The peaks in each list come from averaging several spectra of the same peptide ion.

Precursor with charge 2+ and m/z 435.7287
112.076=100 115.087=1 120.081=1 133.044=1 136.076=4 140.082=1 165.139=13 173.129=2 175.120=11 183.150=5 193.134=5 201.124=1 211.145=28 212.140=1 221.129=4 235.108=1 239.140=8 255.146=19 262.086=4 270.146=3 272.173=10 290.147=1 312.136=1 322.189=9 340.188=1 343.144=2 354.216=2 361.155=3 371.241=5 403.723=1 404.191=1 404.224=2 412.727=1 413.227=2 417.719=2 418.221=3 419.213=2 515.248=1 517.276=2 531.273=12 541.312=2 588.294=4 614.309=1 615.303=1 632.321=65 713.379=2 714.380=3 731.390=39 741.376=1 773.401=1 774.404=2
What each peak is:
- y1 +R, 175.12
- y2 +P, 272.17
- y3 +V, 371.24
- y4 +C[Carbamidomethyl], 531.27
- y5 +T, 632.32
- y6 +V, 731.39
- b2 +[Acetyl]-PV, 239.14
- b3 +T, 340.19
- y2-17, 255.15
- y3-17, 354.22
- y5-18, 614.31
- y6-18, 713.38
- b2-18, 221.13
- a1, 112.08
- a2, 211.15
- internal VT-28, 173.13
- internal VT, 201.12
- internal TC[Carbamidomethyl], 262.09
- internal VTC[Carbamidomethyl]-18, 343.14
- internal VTC[Carbamidomethyl], 361.16
- imm(C(cam)), 133.04
Potential peptides:
* [Acetyl]-PVTC[Carbamidomethyl]VPR - high
Chemical formula: C37H63N11O11S
Calculated monoisotopic mass: 869.4429 Da
Explained intensity: 80%
Backbone bonds with an ion: 6 of 6
Residues the ladder does not order: none

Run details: Species: Homo sapiens. Acquired with HCD fragmentation.